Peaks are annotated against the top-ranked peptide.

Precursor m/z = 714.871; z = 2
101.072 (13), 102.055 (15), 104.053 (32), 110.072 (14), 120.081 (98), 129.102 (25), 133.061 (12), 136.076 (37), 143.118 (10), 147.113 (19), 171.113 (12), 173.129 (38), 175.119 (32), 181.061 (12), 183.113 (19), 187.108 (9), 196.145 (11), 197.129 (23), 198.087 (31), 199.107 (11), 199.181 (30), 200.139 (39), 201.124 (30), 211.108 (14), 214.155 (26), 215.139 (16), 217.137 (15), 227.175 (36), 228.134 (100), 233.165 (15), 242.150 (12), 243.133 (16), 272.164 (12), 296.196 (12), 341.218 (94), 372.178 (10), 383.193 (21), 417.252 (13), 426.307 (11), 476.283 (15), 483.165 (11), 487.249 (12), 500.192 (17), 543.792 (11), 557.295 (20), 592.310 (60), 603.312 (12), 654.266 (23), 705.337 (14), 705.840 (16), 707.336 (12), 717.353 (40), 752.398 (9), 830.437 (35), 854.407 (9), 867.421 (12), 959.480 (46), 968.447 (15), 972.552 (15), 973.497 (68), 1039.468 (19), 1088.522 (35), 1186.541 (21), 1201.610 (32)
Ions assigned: 175.119 y1 +R; 603.312 y5; 717.353 y6 +N; 830.437 y7 +I; 959.480 y8 +E; 1088.522 y9 +E; 1201.610 y10 +L; 228.134 b2 +LN; 341.218 b3 +L; 211.108 b2-17; 200.139 a2; 372.178 int. LEE; 102.055 immonium E
Peptide matches:
* LNLEEINADLER, 99%
Modifications: none
Monoisotopic mass: 1427.7256 Da
Intensity explained: 32%
Bonds covered: 7 of 11
Protein match: Dynein regulatory complex subunit 2 (GL50803_0023357, A8BT62)
Observed mass: 1427.727 Da

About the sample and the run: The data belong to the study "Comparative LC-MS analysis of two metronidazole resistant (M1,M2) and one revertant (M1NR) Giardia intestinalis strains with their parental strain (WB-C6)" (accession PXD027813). Sample organism: Giardia lamblia ATCC 50803. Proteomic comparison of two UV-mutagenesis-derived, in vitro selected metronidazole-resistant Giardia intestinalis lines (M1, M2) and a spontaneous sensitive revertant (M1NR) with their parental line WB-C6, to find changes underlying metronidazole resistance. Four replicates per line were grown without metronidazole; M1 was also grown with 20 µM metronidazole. The sample: material: trophozoite cells; medium: TYI-S-33; strain: WB-C6; genotype: parental, metronidazole sensitive. The enzyme used for digestion was trypsin. Acquisition details: instrument Q Exactive Plus, fragmentation HCD.